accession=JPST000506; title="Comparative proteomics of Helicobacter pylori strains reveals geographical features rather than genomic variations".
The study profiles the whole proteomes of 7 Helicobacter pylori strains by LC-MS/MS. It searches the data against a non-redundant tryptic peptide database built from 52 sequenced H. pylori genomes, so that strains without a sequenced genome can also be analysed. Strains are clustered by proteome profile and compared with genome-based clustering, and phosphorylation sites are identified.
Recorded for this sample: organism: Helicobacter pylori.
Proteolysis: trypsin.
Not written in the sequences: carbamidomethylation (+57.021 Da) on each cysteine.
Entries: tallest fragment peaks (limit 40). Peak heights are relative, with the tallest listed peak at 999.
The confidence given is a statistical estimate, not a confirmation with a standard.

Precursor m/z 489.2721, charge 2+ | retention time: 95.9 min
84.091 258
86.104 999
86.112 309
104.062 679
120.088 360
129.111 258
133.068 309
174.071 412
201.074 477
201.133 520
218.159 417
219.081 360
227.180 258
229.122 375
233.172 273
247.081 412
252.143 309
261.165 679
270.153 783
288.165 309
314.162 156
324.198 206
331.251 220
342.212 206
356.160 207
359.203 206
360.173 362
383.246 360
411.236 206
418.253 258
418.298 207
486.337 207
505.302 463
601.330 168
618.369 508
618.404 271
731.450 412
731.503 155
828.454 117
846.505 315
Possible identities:
1. MDLLSSLAK, 99%
Mods: none | Calculated mass: 976.5263 Da | Error: +3.4 ppm | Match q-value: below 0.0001 | Measured neutral mass: 976.530 Da | Stretches of unproven order: S6-L7, A8-K9
Labelled peaks:
y2-NH3: 201.133
y2: 218.159
a2: 219.081
b2: 247.081
b3: 360.173
y4: 418.253
y5: 505.302
y6: 618.369
y7: 731.450
y8-H2O: 828.454
y8: 846.505